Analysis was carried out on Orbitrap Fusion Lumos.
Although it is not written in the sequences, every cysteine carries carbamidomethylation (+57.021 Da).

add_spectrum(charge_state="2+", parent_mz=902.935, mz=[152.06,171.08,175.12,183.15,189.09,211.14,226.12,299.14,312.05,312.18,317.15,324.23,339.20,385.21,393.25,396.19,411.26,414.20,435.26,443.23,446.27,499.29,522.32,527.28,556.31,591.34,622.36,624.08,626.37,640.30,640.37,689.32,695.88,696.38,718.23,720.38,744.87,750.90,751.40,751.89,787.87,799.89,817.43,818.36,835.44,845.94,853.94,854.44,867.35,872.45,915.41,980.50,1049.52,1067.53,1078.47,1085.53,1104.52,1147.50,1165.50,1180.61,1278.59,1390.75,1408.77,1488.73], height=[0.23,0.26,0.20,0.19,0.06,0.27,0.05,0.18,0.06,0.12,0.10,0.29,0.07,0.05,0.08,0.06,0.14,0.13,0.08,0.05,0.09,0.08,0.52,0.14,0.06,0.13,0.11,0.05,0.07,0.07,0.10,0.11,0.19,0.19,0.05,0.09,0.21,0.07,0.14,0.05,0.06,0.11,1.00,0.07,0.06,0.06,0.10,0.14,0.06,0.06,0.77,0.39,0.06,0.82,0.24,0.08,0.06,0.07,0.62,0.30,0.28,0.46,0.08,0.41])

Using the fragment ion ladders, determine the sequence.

The precursor m/z of 902.935 at charge 2+ translates to a neutral mass of 1803.855 Da.

y series, read from the C-terminus, starting from water plus a proton (19.018):
y1 175.12: +156.10 = R
y2 312.18: +137.06 = H
y4 522.32: +210.14 = a gap that could be L/I + P
y5 689.32: +167.00 = S(+79.97)
y6 818.36: +129.04 = E
y7 915.41: +97.05 = P
y8 1078.47: +163.06 = Y
y9 1165.50: +87.03 = S
y10 1278.59: +113.09 = L/I
y12 1488.73: +210.14 = a gap that could be L/I + P
MH+ exceeds the last y ion by 316.13, corresponding to a gap that could be C(+57.02) + R

b ladder (N-terminus first), start = proton (1.007):
b2 189.09: +188.08 = a gap that could be S + T
b3 317.15: +128.06 = Q
b4 414.20: +97.05 = P
b5 527.28: +113.08 = L/I
b6 640.37: +113.09 = L/I

Partial sequence: <188.08>QPLLSYPES[Phospho]<210.14>HR. L = Leu or Ile.

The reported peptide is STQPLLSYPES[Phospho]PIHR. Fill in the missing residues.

Gap 188.08 -> ST (188.080)
Gap 210.14 -> PI (210.137)
Calculated mass 1803.856 Da; observed 1803.855 Da.

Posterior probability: 99%
Matched peaks:
171.08 → b2-18
175.12 → y1
183.15 → int. PL-28
189.09 → b2
211.14 → int. PL
226.12 → int. QP
299.14 → b3-18
312.18 → y2
317.15 → b3
324.23 → int. PLL
339.20 → int. QPL
396.19 → b4-18
411.26 → int. PLLS
414.20 → b4
499.29 → a5
522.32 → y4
527.28 → b5
591.34 → y5-98
622.36 → b6-18
640.37 → b6
689.32 → y5
695.88 → y12-98^2
696.38 → y12-98^2 13C
720.38 → y6-98
744.87 → y12^2
799.89 → y13-18^2
817.43 → y7-98
818.36 → y6
853.94 → precursor-98^2
854.44 → precursor-98^2 13C
872.45 → b8-18
915.41 → y7
980.50 → y8-98
1067.53 → y9-98
1078.47 → y8
1147.50 → y9-18
1165.50 → y9
1180.61 → y10-98
1278.59 → y10
1390.75 → y12-98
1488.73 → y12